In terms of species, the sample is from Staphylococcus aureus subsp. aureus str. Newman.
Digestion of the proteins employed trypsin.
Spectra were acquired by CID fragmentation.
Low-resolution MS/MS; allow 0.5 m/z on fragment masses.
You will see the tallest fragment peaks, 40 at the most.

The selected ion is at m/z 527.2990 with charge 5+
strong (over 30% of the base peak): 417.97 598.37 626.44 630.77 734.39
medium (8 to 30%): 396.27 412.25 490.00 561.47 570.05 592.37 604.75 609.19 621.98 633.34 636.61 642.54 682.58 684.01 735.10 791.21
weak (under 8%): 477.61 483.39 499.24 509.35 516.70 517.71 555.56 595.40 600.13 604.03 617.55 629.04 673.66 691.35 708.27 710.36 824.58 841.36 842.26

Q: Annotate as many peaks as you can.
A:
- y3+ +LQK[Label:13C(6)15N(2)], 396.27
- y4+ +L, 509.35
- y9++, 570.05
- y10++ +L, 626.44
- y11++ +D, 684.01
- y12++ +T, 734.39
- y13++ +L, 791.21
- y16+++ +DQT, 642.54
- b5+, 595.40
- b6+ +L, 708.27
- b7++ +D, 412.25
- b12-H2O++, 682.58

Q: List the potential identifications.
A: ISK[Label:13C(6)15N(2)]EELDQTLTDLHK[Label:13C(6)15N(2)]ENLLLQK[Label:13C(6)15N(2)] (firm, 99%)

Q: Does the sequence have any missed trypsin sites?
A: The peptide contains none.

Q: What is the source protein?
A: 5-methyltetrahydropteroyltriglutamate--homocysteine methyltransferase (metE, A6QE38), residues 32 to 53.

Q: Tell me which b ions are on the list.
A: b5, b6 and b7.